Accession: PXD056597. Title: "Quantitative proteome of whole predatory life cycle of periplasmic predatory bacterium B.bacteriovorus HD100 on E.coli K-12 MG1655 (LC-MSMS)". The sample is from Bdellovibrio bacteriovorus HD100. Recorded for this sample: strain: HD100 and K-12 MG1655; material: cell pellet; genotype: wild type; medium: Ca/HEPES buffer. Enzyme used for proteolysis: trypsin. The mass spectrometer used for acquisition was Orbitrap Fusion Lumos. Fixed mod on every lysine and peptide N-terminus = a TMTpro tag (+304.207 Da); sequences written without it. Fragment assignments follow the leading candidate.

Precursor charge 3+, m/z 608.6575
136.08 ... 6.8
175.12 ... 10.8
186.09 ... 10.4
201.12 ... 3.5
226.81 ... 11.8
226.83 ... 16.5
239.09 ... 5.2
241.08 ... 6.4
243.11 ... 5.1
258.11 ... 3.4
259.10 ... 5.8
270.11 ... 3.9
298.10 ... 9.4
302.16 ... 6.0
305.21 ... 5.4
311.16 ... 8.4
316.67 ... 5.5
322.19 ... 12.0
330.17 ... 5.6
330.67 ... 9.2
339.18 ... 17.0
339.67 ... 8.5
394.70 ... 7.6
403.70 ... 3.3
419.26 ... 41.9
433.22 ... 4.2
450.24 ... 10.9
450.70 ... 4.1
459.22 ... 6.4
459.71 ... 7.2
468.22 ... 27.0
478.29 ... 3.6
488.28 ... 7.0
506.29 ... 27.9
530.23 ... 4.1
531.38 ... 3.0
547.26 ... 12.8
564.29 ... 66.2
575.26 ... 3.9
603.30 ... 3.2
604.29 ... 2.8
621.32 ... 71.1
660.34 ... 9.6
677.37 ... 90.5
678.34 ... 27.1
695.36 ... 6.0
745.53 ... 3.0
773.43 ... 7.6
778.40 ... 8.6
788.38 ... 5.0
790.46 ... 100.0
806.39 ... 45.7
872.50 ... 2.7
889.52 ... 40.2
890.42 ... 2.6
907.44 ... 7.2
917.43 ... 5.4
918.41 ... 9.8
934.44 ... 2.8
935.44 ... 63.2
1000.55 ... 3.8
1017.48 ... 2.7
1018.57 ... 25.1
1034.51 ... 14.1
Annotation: 175.12 y1+ +R, 322.19 y2+ +F, 450.24 y3+ +Q, 564.29 y4+ +N, 677.37 y5+ +L, 790.46 y6+ +L, 889.52 y7+ +V, 1018.57 y8+ +E, 419.26 b1+ +N, 506.29 b2+ +S, 621.32 b3+ +D, 678.34 b4+ +G, 806.39 b5+ +Q, 935.44 b6+ +E, 1034.51 b7+ +V, 433.22 y3-NH3+, 547.26 y4-NH3+, 660.34 y5-NH3+, 773.43 y6-NH3+, 872.50 y7-NH3+, 1000.55 y8-H2O+, 488.28 b2-H2O+, 603.30 b3-H2O+, 604.29 b3-NH3+, 788.38 b5-H2O+, 917.43 b6-H2O+, 918.41 b6-NH3+, 1017.48 b7-NH3+, 478.29 a2+, 778.40 a5+, 907.44 a6+, 186.09 GQ internal, 243.11 NQ internal, 258.11 QE internal, 305.21 cleaved tag
Proposed sequence: NSDGQEVLLNQFR 99%
Modified residues: only the fixed ones; Explained intensity: 78%; Source protein: Iron-sulfur cluster-binding protein (Bd2614, Q6MK02); Protein positions: 365-377; Order not fixed by the main ion series: none